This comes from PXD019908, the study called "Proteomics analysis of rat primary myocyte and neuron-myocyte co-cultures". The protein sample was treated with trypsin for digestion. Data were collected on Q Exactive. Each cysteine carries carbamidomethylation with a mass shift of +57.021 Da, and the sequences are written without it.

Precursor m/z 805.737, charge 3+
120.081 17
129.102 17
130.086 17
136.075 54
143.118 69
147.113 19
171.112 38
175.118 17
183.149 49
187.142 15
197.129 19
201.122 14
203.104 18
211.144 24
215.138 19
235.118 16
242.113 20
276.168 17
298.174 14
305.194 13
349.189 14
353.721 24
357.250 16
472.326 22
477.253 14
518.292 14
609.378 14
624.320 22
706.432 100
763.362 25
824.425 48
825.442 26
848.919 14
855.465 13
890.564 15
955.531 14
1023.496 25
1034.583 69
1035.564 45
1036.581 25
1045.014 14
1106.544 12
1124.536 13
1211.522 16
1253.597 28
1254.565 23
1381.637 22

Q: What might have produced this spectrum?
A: AVTGYRDPYTEQPISLFQAMK
Match probability: 99%
Could also be: none

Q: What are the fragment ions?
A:
ion	m/z
imm(F)	120.081
y1-H2O	129.102
y1-NH3	130.086
imm(Y)	136.075
a2	143.118
y1	147.113
b2	171.112
internal PI-CO	183.149
internal VT	201.122
internal PI	211.144
internal PIS	298.174
y3	349.189
y4	477.253
y5	624.320
b7	763.362
y7	824.425
b9	1023.496
y9	1034.583
b10-H2O	1106.544
b10	1124.536
b11	1253.597
b12	1381.637

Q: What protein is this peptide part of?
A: Plectin (Plec, P30427), residues 3907 to 3927.

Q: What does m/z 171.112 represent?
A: You are looking at b2 at m/z 171.112, which corresponds to the first 2 residues (AV), charge 1+.

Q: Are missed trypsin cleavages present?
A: Yes, 1; the enzyme did not cut after R6.